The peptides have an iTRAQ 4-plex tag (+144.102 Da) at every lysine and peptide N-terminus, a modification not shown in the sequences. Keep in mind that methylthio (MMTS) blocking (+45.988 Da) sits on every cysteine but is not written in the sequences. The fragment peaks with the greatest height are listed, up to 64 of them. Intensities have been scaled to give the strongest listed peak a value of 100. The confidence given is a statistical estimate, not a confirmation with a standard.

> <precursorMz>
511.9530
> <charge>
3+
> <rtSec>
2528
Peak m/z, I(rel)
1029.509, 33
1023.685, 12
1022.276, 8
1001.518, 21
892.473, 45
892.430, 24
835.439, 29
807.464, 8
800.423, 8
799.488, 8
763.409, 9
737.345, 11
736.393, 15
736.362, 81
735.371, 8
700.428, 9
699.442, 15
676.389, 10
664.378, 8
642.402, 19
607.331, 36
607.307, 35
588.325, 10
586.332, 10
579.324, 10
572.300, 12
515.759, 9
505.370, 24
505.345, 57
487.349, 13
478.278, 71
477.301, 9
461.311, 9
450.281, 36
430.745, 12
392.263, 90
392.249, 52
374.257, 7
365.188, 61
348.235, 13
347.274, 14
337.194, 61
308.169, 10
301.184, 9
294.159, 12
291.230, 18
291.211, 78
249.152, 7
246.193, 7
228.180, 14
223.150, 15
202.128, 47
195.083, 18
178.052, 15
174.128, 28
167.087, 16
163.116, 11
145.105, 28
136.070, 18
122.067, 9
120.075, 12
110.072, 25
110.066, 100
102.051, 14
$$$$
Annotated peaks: y1 = 291.211; y2 = 392.263; y3 = 505.345; y4 = 642.402; b1 = 202.128; b2 = 365.188; b3 = 478.278; b4 = 607.331; b5 = 736.362; b6 = 835.439; b8 = 1029.509; y2-H2O = 374.257; a2 = 337.194; a3 = 450.281; a4 = 579.324; a8 = 1001.518; int. GHL = 308.169; imm H = 110.072
Putative peptide: GYLEEVGHLTK
Conf.: 0.99
Modifications: only the fixed ones; Elemental formula: C64[13C]6H112N16[15N]2O20; Calculated monoisotopic mass: 1532.8442 Da; Error: -4.6 ppm; Intensity explained: 50%; Bonds covered: 10 of 10; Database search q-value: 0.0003; Residues whose order the peaks leave open: none

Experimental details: The sample derives from Arabidopsis thaliana. Enzyme: trypsin. Analysis was carried out on TripleTOF 5600.